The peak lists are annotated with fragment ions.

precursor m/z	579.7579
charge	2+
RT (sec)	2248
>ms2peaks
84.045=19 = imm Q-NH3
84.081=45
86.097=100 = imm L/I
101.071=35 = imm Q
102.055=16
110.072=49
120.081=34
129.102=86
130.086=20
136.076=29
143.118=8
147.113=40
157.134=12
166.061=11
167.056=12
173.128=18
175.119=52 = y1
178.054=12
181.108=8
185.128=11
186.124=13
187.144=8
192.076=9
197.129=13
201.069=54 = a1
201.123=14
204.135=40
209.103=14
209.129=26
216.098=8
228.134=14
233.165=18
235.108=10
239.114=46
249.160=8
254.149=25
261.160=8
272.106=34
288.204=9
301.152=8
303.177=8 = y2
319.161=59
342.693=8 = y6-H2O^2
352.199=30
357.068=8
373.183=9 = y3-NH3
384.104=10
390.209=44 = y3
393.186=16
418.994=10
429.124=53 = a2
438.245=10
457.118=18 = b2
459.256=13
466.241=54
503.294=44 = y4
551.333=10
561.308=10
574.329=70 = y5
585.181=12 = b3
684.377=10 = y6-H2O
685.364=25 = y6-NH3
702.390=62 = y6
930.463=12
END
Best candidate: C[Nethylmaleimide]C[Nethylmaleimide]QALSQR
Probability: 0.99
Modifications: N-ethylmaleimide on C1 and N-ethylmaleimide on C2
Share of listed intensity explained: 39%
Protein match: Metaxin 2 (Mtx2, A0A8I5ZX94)
Position in protein: 189-196
Species: Rattus norvegicus
Precursor neutral mass: 1157.501 Da

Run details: Taxon: Rattus norvegicus. Study of how hyperglycemia affects heart sensitivity to ischemia-reperfusion. Isolated rat hearts were perfused ex vivo with normoglycemic or hyperglycemic Krebs-Henseleit buffer and submitted to ischemia-reperfusion, and cardiac mitochondria were analysed by label-free shotgun proteomics. Recorded for this sample: material: cardiac mitochondria; treatment: ex vivo ischemia-reperfusion; medium: hyperglycemic Krebs-Henseleit buffer. Digestion protease: trypsin. Data acquired on Q Exactive HF.